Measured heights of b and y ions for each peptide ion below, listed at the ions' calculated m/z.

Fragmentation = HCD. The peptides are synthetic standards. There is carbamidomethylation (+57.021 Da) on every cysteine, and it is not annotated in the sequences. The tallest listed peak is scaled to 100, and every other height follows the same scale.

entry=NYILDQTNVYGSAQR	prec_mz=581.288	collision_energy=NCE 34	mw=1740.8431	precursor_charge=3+
814.407;100 [y14(2+)]
962.458;96 [b8]
681.331;19 [y6]
518.268;16 [y5]
278.114;12 [b2]
175.119;12 [y1]
391.198;8 [b3]
461.247;3 [y4]
894.443;2 [y8]
780.400;2 [y7]
995.490;1 [y9]
619.309;1 [b5]
504.282;1 [b4]
747.367;1 [b6]

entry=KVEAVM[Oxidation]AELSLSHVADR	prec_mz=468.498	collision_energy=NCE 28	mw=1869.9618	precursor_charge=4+
527.319;100 [b5]
499.275;70 [y9(2+)]
442.733;58 [y8(2+)]
599.315;48 [y11(2+)]
684.342;41 [y6]
337.681;34 [b6(2+)]
428.250;30 [b4]
460.251;29 [y4]
674.354;27 [b6]
597.310;23 [y5]
361.183;22 [y3]
563.796;22 [y10(2+)]
884.458;22 [y8]
342.675;20 [y6(2+)]
175.119;17 [y1]
399.217;16 [y7(2+)]
299.159;14 [y5(2+)]
745.391;14 [b7]
797.426;14 [y7]
637.837;9 [b12(2+)]
874.434;7 [b8]
997.543;7 [y9]
672.832;6 [y12(2+)]
357.213;5 [b3]
290.146;4 [y2]
228.171;2 [b2]
373.199;2 [b7(2+)]
437.721;2 [b8(2+)]
448.891;2 [y12(3+)]
481.914;2 [y13(3+)]

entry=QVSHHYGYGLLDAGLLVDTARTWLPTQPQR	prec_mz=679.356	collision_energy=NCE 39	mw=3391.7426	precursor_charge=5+
726.389;100 [y6]
785.410;78 [y13(2+)]
834.944;76 [y14(2+)]
727.897;61 [y12(2+)]
685.828;50 [b12(2+)]
400.230;49 [y3]
749.857;40 [b14(2+)]
175.119;38 [y1]
571.773;38 [b10(2+)]
515.230;37 [b9(2+)]
629.337;31 [y5]
891.487;29 [y15(2+)]
363.698;16 [y6(2+)]
528.289;15 [y4]
721.347;15 [b13(2+)]
1126.600;15 [y9]
628.315;13 [b11(2+)]
1142.538;11 [b10]
839.473;10 [y7]
228.134;9 [b2]
1029.454;9 [b9]
806.399;8 [b15(2+)]
1025.553;7 [y8]
752.347;6 [b6]
589.284;5 [b5]
972.432;5 [b8]
976.539;5 [y17(2+)]
303.178;4 [y2]
809.369;4 [b7]
1255.622;4 [b11]
200.619;3 [y3(2+)]
315.166;3 [b3]
641.854;3 [y10(2+)]
704.357;3 [b20(3+)]
948.029;3 [y16(2+)]
452.225;2 [b4]
651.362;2 [y17(3+)]
1012.058;2 [y18(2+)]
1382.714;2 [b25(2+)]

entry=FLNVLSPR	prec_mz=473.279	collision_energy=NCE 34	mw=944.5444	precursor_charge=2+
175.119;100 [y1]
474.271;81 [b4]
359.204;59 [y3]
375.203;38 [b3]
261.160;14 [b2]

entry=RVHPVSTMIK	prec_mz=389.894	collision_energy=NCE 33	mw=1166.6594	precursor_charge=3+
393.236;100 [b3]
579.317;28 [y5]
147.113;28 [y1]
295.182;24 [b5(2+)]
777.437;16 [b7]
260.197;16 [y2]
256.177;16 [b2]
678.385;13 [y6]
338.698;13 [b6(2+)]
245.648;9 [b4(2+)]
389.222;8 [b7(2+)]
197.121;7 [b3(2+)]
908.477;7 [b8]
391.237;7 [y3]
589.357;7 [b5]
388.223;5 [y7(2+)]
492.285;4 [y4]
775.438;4 [y7]
676.389;3 [b6]
490.288;1 [b4]
290.162;1 [y5(2+)]

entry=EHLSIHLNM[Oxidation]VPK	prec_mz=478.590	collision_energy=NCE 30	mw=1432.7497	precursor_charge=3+
244.166;100 [y2]
584.331;63 [y10(2+)]
717.396;52 [y6]
267.109;45 [b2]
527.789;41 [y9(2+)]
427.731;35 [y7(2+)]
604.312;31 [y5]
472.751;29 [b8(2+)]
546.269;29 [b9(2+)]
147.113;18 [y1]
359.188;17 [b6(2+)]
380.193;15 [b3]
854.455;11 [y7]
484.273;10 [y8(2+)]
467.225;9 [b4]
595.803;5 [b10(2+)]
580.309;4 [b5]
343.234;3 [y3]
415.730;3 [b7(2+)]

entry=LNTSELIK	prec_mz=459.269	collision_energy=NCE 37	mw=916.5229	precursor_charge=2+
147.113;100 [y1]
260.197;94 [y2]
690.403;78 [y6]
373.281;59 [y3]
804.446;56 [y7]
228.134;53 [b2]
589.356;49 [y5]
502.324;28 [y4]
545.257;27 [b5]
329.182;9 [b3]
658.341;6 [b6]

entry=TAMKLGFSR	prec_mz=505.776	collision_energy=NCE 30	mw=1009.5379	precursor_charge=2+
579.325;100 [y5]
466.241;70 [y4]
707.420;54 [y6]
838.460;46 [y7]
419.734;37 [y7(2+)]
173.092;36 [b2]
354.214;26 [y6(2+)]
455.252;17 [y8(2+)]
545.312;12 [b5]
175.119;10 [y1]
304.133;6 [b3]
409.219;6 [y3]
432.228;4 [b4]
262.151;3 [y2]

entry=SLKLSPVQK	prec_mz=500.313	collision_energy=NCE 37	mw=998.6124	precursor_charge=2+
471.293;100 [y4]
558.325;80 [y5]
671.409;79 [y6]
799.504;52 [y7]
275.171;45 [y2]
529.334;37 [b5]
147.113;34 [y1]
442.302;33 [b4]
400.255;30 [y7(2+)]
201.123;20 [b2]
329.218;17 [b3]
374.240;12 [y3]
725.456;12 [b7]
313.697;11 [b6(2+)]
626.387;7 [b6]
456.797;3 [y8(2+)]
853.514;1 [b8]

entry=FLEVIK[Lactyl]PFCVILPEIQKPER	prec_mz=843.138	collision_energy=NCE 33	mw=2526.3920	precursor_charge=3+
996.547;100 [y8]
1109.631;35 [y9]
261.160;34 [b2]
390.202;33 [b3]
1222.715;24 [y10]
489.271;15 [b4]
401.214;12 [y3]
498.777;11 [y8(2+)]
1321.784;11 [y11]
175.119;9 [y1]
657.368;6 [y5]
770.452;6 [y6]
802.471;5 [b6]
555.319;4 [y9(2+)]
529.309;4 [y4]
602.355;4 [b5]
899.495;3 [y7]